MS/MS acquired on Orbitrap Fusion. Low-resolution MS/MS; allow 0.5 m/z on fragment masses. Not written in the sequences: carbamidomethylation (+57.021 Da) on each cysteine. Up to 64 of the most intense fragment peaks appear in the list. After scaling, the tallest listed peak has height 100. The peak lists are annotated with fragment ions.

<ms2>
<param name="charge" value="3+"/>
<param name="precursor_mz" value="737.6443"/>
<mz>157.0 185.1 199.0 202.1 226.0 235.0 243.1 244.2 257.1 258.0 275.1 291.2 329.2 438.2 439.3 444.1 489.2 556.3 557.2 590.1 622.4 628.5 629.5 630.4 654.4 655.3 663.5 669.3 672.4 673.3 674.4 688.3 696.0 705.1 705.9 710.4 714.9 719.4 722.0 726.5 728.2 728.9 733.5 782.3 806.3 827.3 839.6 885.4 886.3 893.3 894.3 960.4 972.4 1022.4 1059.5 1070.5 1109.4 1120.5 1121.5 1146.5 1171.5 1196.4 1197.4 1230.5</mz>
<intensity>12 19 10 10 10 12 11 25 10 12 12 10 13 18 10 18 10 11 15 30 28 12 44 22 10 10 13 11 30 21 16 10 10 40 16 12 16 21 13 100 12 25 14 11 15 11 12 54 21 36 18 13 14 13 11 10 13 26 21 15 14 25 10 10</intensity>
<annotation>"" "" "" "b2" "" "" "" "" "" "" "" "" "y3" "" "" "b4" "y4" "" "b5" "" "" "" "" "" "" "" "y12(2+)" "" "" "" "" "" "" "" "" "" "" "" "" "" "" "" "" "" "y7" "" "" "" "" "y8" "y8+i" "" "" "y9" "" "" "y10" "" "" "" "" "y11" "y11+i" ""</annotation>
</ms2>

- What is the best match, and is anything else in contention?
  {"NSNQLGGNTESSESSETCSSK(+8)": "secure"}

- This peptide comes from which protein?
  CCR4-NOT transcription complex subunit 10 (CNOT10, Q9H9A5), residues 487 to 507.

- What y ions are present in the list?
  y3, y4, y7, y8, y9, y10, y11 and y12.

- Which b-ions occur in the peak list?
  b2, b4 and b5.

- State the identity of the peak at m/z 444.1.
  m/z 444.1 is identified as b4, representing the first 4 residues (NSNQ), charge 1+.